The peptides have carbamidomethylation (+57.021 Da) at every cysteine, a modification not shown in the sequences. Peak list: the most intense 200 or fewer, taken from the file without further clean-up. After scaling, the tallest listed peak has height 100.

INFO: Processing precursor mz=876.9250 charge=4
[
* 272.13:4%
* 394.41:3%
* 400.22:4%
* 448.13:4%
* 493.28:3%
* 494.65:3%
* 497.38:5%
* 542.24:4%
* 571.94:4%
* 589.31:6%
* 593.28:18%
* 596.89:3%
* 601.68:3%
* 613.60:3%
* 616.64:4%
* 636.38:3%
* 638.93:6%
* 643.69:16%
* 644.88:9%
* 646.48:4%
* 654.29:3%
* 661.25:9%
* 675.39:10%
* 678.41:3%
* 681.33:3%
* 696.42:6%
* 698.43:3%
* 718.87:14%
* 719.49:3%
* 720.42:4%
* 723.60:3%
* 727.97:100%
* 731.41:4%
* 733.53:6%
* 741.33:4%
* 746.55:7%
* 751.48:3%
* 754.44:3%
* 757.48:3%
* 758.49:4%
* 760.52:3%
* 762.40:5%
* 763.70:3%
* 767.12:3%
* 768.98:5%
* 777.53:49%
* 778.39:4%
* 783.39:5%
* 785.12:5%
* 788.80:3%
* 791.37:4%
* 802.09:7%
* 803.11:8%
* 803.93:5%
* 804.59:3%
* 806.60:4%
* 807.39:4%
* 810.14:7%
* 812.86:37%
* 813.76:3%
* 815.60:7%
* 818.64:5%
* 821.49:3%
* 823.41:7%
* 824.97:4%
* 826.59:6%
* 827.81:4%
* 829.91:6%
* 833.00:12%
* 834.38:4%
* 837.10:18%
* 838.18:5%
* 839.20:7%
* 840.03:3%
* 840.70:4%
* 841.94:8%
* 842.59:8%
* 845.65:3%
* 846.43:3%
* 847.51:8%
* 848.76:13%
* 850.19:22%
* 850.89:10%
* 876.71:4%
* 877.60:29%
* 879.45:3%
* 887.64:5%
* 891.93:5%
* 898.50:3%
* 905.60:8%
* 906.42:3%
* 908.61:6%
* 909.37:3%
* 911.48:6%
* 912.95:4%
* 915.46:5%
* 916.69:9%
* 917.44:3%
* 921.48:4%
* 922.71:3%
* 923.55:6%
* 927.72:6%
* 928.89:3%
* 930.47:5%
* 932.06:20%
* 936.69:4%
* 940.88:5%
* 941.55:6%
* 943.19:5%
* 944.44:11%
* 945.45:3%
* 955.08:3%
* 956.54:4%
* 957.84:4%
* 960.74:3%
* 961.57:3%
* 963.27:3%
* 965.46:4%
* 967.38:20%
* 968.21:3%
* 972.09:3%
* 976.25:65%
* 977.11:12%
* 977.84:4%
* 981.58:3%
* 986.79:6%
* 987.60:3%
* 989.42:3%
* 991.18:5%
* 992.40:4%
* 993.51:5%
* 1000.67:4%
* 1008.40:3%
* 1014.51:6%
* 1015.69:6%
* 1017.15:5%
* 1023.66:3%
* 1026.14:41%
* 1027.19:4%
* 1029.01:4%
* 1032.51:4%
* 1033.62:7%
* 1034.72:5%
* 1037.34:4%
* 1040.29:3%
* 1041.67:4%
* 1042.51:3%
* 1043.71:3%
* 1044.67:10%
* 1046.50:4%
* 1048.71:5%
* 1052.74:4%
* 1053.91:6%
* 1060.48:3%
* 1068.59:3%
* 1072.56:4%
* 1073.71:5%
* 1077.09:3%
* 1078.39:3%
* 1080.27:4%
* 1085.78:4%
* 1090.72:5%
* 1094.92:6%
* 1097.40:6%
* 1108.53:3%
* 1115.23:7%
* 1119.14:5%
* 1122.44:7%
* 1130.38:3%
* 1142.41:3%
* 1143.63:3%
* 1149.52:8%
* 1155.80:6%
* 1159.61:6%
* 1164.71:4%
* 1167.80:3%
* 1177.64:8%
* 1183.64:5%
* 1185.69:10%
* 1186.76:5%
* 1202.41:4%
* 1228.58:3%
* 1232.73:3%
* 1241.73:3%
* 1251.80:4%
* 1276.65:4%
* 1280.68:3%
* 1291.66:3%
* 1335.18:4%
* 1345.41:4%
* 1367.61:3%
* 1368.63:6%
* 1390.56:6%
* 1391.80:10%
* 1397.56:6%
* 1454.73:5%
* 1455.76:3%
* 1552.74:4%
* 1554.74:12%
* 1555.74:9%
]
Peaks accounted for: 727.97 = y14^2 | 976.25 = y20^2 | 777.53 = y15^2 | 1026.14 = b20^2 | 812.86 = y16^2 | 932.06 = b18-H2O^2 | 593.28 = y11^2 | 848.76 = y17^2 | 1554.74 = b14 | 944.44 = y8 | 675.39 = y5 | 1185.69 = y11 | 1391.80 = b13 | 661.25 = b6 | 1555.74 = b14 M+1 | 905.60 = b17^2 | 847.51 = y7 | 1177.64 = b11 | 1014.51 = b10 | 1186.76 = y11 M+1 | 1454.73 = y14 | 400.22 = y3 | 1276.65 = b12 | 945.45 = y8 M+1 | 1455.76 = y14 M+1
Putative peptide: LQGCTTPAGQYVDYPASAAVPATPSGPTAFQQPR (0.99)
Modifications: only the fixed ones
Backbone bonds with an ion: 15 of 33
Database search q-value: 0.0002
Stretches of unproven order: L1-T6, P7-Q10, P15-S17, P21-T23, P24-G26, T28-A29, F30-Q31, Q32-R34

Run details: The study covers Mus musculus and Rattus norvegicus. The sample: material: brain membrane fraction; treatment: affinity purification with anti-NRX1A; method: Orbitrap Elite, CID top10. Proteins were subjected to digestion with trypsin. Fragmentation mode: CID. Fragment tolerance: 0.5 m/z.